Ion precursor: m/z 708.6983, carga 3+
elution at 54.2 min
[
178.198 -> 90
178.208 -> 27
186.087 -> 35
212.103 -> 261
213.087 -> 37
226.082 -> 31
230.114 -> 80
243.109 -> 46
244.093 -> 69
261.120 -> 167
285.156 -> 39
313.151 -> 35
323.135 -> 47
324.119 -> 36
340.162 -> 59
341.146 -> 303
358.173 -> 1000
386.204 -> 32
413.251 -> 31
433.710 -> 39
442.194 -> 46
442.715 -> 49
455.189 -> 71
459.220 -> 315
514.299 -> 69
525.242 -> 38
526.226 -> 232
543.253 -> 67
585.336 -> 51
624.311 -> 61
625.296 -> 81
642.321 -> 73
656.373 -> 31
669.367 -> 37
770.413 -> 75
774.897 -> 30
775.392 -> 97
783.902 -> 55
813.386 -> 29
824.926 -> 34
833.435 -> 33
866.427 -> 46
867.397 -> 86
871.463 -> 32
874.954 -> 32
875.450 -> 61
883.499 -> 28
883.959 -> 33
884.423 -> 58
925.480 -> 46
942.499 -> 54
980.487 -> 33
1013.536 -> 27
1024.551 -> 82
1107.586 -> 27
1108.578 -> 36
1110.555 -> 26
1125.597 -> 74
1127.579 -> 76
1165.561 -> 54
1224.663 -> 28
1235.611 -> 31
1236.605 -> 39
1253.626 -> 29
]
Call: QTQNAVGNALNAAKNAVTPNQ
Probability: 99%
Lower-ranked matches: nothing close
Mods: none
Chemical formula: C87H146N30O32
Precursor mass error: +0.5 ppm
Explained intensity: 82%
Bonds covered: 14 of 20
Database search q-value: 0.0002
Source protein: Uncharacterized protein (LOC112290713, A9S6V7)
Residues: 119-139
Observed mass: 2123.073 Da
Residues whose order the peaks leave open: Q1-T2, N4-A5, G7-N8, K14-A16, N20-Q21
Identified fragments:
[
178.198 -> 90 ?
178.208 -> 27 ?
186.087 -> 35 internal NA
212.103 -> 261 b2-H2O
213.087 -> 37 b2-NH3
226.082 -> 31 ?
230.114 -> 80 b2
243.109 -> 46 y2-H2O
244.093 -> 69 y2-NH3
261.120 -> 167 y2
285.156 -> 39 internal NAV
313.151 -> 35 internal TPN
323.135 -> 47 ?
324.119 -> 36 ?
340.162 -> 59 b3-H2O
341.146 -> 303 b3-NH3
358.173 -> 1000 b3
386.204 -> 32 internal NAVT
413.251 -> 31 internal KNAV
433.710 -> 39 ?
442.194 -> 46 y4-NH3
442.715 -> 49 ?
455.189 -> 71 b4-NH3
459.220 -> 315 y4
514.299 -> 69 ?
525.242 -> 38 b5-H2O
526.226 -> 232 b5-NH3
543.253 -> 67 b5
585.336 -> 51 ?
624.311 -> 61 b6-H2O
625.296 -> 81 b6-NH3
642.321 -> 73 b6
656.373 -> 31 ?
669.367 -> 37 ?
770.413 -> 75 ?
774.897 -> 30 b16-H2O++
775.392 -> 97 b16-NH3++
783.902 -> 55 b16++
813.386 -> 29 b8
824.926 -> 34 b17-NH3++
833.435 -> 33 b17++
866.427 -> 46 ?
867.397 -> 86 b9-NH3
871.463 -> 32 y8
874.954 -> 32 b18-H2O++
875.450 -> 61 b18-NH3++
883.499 -> 28 ?
883.959 -> 33 b18++
884.423 -> 58 b9
925.480 -> 46 y9-NH3
942.499 -> 54 y9
980.487 -> 33 b10-NH3
1013.536 -> 27 y10
1024.551 -> 82 ?
1107.586 -> 27 ?
1108.578 -> 36 ?
1110.555 -> 26 y11-NH3
1125.597 -> 74 ?
1127.579 -> 76 y11
1165.561 -> 54 b12-NH3
1224.663 -> 28 ?
1235.611 -> 31 b13-H2O
1236.605 -> 39 b13-NH3
1253.626 -> 29 b13
]

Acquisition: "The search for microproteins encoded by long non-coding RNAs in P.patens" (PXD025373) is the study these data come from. Sampled organism(s): Physcomitrium patens. Peptidomic mass spectrometry of the moss Physcomitrella patens was used to validate translation of small open reading frames predicted in long non-coding RNAs. The sample: material: gametophore; extract: endogenous peptides. The peptides went into the measurement without being digested by a protease. For these measurements the instrument was Q Exactive HF and fragmentation was done by HCD.